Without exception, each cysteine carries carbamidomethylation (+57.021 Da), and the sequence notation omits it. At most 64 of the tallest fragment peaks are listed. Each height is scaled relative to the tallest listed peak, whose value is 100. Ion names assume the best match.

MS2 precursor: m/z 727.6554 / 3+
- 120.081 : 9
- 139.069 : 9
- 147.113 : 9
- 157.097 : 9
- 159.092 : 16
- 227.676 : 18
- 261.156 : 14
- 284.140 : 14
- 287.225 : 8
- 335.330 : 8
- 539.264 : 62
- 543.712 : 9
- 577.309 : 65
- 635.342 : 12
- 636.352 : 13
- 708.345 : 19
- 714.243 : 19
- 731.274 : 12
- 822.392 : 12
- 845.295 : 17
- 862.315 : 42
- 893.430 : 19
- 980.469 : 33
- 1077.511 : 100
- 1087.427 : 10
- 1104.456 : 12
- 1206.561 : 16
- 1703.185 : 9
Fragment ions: y9 = 1077.511 | y4 = 577.309 | y9++ = 539.264 | b8 = 862.315 | y8 = 980.469 | y5 = 708.345 | b7-NH3 = 714.243 | y7 = 893.430 | b8-NH3 = 845.295 | imm(W) = 159.092 | y10 = 1206.561 | PW internal = 284.140 | b10 = 1104.456 | y6 = 822.392 | b7 = 731.274 | b10-NH3 = 1087.427 | imm(F) = 120.081 | y1 = 147.113
First choice: SGWNGDNMLEPSANMPWFK (0.99)
Elemental formula: C97H137N25O29S2 | Calculated monoisotopic mass: 2179.9455 Da | Share of listed intensity explained: 82% | Bonds covered: 10 of 18 | Peptide ends: one end was not made by the enzyme

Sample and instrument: The biological material was derived from Homo sapiens. Conditions of this sample: material: colon biopsy tissue; clinical group: severe ulcerative colitis; treatment: none (no infliximab history). The digest was prepared with trypsin. Which instrument and fragmentation? Orbitrap Exploris 480 and HCD.